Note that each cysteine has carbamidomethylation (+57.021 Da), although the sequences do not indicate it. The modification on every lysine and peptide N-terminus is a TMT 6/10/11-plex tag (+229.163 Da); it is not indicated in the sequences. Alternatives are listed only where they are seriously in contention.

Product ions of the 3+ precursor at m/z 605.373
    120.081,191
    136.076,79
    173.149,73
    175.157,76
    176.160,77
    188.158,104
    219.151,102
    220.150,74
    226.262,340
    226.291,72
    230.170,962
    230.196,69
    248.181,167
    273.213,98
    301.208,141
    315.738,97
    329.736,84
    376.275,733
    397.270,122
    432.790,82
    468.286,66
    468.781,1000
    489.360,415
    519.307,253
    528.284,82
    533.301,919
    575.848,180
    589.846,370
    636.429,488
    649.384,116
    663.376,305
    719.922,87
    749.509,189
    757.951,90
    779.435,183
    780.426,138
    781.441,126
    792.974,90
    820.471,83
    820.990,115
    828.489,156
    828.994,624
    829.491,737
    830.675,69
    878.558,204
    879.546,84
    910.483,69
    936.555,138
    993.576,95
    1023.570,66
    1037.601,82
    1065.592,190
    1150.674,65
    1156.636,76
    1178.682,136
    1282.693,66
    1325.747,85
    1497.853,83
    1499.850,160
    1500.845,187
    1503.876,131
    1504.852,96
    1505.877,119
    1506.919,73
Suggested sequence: AKYDEIFLK
Chance of being right: 0.99
Modified residues: only the fixed ones
Share of listed intensity explained: 55%
Bond coverage: 8 of 8
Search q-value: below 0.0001
Protein: Epidermal growth factor receptor substrate 15 (EPS15, P42566)
Position in protein: 226-234
Observed mass: 1813.097 Da
Order not shown by the fragments: none
Assignments: 468.781 = b4++; 230.170 = whole tag; 533.301 = b5++; 376.275 = y1; 636.429 = y3; 489.360 = y2; 589.846 = b6++; 663.376 = b7++; 878.558 = y5; 120.081 = Imm-F; 1065.592 = b5; 749.509 = y4; 301.208 = b1; 936.555 = b4; 1178.682 = b6; 273.213 = a1; 993.576 = y6; 719.922 = b8++; 1325.747 = b7; 329.736 = b2++; 1037.601 = a5; 136.076 = Imm-Y; 1156.636 = y7

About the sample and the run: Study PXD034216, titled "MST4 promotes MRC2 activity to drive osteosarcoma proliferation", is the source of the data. The material is from Homo sapiens. Sample details: strain: SaOS-2; material: osteosarcoma cells; tmt mix: MST4 overexpression and empty vector control, three replicates each. Proteolysis was carried out with trypsin. MS instrument: Orbitrap Fusion | fragmentation: HCD.